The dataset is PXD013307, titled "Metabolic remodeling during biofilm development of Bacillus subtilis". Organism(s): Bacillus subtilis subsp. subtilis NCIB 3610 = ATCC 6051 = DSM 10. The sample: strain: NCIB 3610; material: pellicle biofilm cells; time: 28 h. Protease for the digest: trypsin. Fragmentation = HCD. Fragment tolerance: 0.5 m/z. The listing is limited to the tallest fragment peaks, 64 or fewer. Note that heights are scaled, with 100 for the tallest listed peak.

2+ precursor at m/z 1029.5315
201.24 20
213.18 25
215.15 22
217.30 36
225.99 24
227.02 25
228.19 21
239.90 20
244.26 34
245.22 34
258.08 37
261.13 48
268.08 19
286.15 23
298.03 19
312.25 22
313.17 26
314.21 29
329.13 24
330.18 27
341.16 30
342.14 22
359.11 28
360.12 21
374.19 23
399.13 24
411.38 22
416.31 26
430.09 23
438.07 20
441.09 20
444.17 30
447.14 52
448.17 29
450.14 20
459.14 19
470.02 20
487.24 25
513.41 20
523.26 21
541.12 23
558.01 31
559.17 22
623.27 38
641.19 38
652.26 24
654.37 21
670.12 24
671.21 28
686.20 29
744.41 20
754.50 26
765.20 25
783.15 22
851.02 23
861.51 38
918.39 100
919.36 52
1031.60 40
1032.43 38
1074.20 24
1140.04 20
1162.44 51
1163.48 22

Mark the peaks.
y8: 918.39
y8 isotope: 919.36
y4: 447.14
y10: 1162.44
y2: 261.13
y9: 1031.60
y7: 861.51
a3: 244.26
b5: 444.17
a4: 359.11
a5: 416.31
b8-18: 765.20
b6: 541.12
y10 isotope: 1163.48
b2: 215.15
b8: 783.15
b7: 654.37
b6-18: 523.26

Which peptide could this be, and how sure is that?
* ITGDGPIELMIGPMWSVNK [0.90]

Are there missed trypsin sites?
It has none.

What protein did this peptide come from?
Uncharacterized protein YtqA (ytqA, O35008), residues 273 to 291.

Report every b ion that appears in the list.
b2, b5, b6, b7 and b8.

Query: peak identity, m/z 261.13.
m/z 261.13 is identified as y2, representing the last 2 residues (NK), charge 1+.